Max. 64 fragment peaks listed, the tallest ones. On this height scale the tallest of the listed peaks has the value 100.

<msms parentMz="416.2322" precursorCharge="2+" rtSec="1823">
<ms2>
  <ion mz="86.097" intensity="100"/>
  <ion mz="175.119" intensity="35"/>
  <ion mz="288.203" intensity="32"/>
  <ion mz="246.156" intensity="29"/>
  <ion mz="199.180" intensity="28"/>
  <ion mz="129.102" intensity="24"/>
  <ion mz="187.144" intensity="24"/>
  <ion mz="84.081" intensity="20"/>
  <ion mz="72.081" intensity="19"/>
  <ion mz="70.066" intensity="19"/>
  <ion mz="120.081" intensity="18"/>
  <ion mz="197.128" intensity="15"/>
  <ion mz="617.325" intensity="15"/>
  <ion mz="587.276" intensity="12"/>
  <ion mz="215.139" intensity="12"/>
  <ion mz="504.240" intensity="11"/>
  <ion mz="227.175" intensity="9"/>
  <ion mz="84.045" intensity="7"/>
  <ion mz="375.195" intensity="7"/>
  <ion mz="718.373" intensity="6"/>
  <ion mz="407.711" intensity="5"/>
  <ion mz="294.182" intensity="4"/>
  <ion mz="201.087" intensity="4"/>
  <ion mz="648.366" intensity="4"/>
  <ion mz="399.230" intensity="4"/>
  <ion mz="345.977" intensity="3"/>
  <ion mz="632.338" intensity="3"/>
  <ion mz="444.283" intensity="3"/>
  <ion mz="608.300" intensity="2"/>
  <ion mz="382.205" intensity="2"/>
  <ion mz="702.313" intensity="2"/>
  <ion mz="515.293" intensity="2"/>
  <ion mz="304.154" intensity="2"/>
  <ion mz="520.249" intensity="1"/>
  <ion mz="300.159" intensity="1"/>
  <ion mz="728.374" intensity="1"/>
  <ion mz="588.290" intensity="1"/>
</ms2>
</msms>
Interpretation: LTIAEER (prob. 0.55); else LTIEAER (prob. 0.10)
The evidence is split between these peptides.
Fragment ions under the best match: 84.045 = immonium E-H2O | 86.097 = immonium L/I | 175.119 = y1 | 187.144 = a2 | 197.128 = b2-H2O | 201.087 = int(AE) | 215.139 = b2 | 300.159 = y5-H2O^2 | 504.240 = y4 | 617.325 = y5 | 718.373 = y6

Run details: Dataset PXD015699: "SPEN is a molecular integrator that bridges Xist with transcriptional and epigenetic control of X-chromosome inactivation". The material is from Mus musculus. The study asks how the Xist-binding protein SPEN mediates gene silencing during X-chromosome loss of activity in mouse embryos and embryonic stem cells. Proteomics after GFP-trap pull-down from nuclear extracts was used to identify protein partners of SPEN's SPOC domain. The sample: material: nuclear extract; extract: GFP-trap immunoprecipitate. Peptides were produced with trypsin as the protease. Acquired on Q Exactive HF-X with HCD.